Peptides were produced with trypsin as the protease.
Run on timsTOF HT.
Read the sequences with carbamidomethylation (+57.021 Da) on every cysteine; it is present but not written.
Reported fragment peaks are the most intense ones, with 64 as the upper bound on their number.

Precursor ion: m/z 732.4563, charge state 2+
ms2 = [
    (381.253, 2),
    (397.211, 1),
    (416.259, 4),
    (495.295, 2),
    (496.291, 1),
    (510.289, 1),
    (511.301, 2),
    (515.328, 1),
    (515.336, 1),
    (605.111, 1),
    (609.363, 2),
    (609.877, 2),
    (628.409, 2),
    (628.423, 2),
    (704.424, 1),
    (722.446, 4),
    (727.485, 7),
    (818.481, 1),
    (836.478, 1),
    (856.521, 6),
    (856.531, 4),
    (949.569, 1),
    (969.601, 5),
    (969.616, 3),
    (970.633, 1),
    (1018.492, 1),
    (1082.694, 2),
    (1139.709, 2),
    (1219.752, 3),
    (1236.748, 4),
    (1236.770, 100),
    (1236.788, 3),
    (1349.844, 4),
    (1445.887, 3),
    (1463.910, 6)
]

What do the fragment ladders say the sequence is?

The precursor ion (m/z 732.4563, charge 2+) has a neutral mass of 1462.898 Da.

The y-ion series, read from the C-terminus, with a start of 19.018 (water plus a proton):
y? 416.259: +397.241 = a gap, not read here
y? 515.328: +99.069 = V
y? 628.409: +113.081 = L/I
y? 727.485: +99.076 = V
y? 856.521: +129.036 = E
y? 969.616: +113.095 = L/I
y? 1082.694: +113.078 = L/I
y? 1139.709: +57.015 = G
y? 1236.770: +97.061 = P
y? 1349.844: +113.074 = L/I
From the final y ion to the whole peptide (MH+): 114.06 = N

b series | from N-terminus | start H+ (1.007):
b? 495.295: +494.288 = a gap, not read here
b? 836.478: +341.183 = a gap, not read here
b? 949.569: +113.091 = L/I

Reading, N- to C-terminus: NLPGLLEVLV{397.241} (unresolved stretches are given as masses). Any L could be I.

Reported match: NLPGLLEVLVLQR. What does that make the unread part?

397.241 = LQR (calculated 397.244)
Its calculated mass is 1462.887 Da, and the precursor gives 1462.898.

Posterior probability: 99%
Explained peaks: y(3) 416.259; b(5) 495.295; int(PGLLE) 510.289; y(4) 515.328; y(11)-H2O²⁺ 609.877; y(5) 628.409; y(6) 727.485; b(8)-H2O 818.481; b(8) 836.478; y(7) 856.521; b(9) 949.569; y(8) 969.616; y(9) 1082.694; y(10) 1139.709; y(11)-NH3 1219.752; y(11) 1236.770; y(12) 1349.844